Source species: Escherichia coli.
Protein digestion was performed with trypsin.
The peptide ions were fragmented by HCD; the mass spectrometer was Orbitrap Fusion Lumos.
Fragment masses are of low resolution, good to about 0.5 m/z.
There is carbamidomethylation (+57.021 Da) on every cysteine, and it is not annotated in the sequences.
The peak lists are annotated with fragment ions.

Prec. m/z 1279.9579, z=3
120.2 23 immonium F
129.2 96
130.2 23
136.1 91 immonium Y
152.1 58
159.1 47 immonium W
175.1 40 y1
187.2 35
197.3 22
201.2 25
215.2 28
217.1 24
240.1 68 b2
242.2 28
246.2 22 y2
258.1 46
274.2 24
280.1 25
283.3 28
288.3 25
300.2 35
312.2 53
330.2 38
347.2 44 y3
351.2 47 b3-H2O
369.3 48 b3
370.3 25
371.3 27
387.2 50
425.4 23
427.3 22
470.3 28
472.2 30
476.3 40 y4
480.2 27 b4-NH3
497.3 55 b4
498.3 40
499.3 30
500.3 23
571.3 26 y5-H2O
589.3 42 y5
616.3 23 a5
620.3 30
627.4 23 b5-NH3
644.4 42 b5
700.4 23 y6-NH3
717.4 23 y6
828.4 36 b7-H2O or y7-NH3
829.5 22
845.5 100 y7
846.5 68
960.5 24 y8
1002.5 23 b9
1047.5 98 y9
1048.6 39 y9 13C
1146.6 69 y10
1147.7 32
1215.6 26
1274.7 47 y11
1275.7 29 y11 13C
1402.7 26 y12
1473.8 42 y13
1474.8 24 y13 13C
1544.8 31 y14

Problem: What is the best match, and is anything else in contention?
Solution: (pyro)-QKEQFSDGVGYSWIDTLKEVAAQQVSDQQLETAR [confident, 99%]

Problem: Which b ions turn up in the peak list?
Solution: b2, b3, b4, b5 and b9.